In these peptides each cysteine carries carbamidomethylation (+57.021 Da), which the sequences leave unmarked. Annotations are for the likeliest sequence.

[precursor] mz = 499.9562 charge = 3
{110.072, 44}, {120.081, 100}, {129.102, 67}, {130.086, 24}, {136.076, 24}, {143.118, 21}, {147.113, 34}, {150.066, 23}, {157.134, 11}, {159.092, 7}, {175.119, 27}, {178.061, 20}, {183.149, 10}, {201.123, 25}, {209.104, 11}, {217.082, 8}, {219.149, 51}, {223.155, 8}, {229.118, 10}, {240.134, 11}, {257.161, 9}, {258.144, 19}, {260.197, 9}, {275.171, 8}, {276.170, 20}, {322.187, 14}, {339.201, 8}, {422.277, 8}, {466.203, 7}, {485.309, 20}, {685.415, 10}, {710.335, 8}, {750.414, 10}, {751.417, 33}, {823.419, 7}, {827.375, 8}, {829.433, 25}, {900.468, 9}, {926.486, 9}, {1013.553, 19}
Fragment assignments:
m/z 147.113: y1
m/z 275.171: y2
m/z 485.309: y4
m/z 322.187: b3
m/z 685.415: b6
m/z 1013.553: b9
m/z 129.102: y1-H2O
m/z 130.086: y1-NH3
m/z 257.161: y2-H2O
m/z 258.144: y2-NH3
m/z 157.134: a2
m/z 339.201: int. PIQ
m/z 466.203: int. HVND
m/z 110.072: imm H
First choice: IAHILHVNDPIQK (0.90)
Modified residues: none
Formula: C68H112N20O18
Precursor error: +0.3 ppm
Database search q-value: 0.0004
Observed mass: 1496.847 Da

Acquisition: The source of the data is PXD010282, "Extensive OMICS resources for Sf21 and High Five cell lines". The study covers Spodoptera frugiperda and Trichoplusia ni. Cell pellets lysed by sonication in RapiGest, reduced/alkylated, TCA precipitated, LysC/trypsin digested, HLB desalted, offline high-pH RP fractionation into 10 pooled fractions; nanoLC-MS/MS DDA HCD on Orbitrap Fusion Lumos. Sample conditions: strain: Sf21; material: cells; extract: tryptic peptides, high pH reversed-phase prefractionated; method: MaxQuant Andromeda peak list, HCD FTMS. The protease used was trypsin. Multiply charged fragments may be listed at their singly charged m/z, since the data were charge-deconvoluted.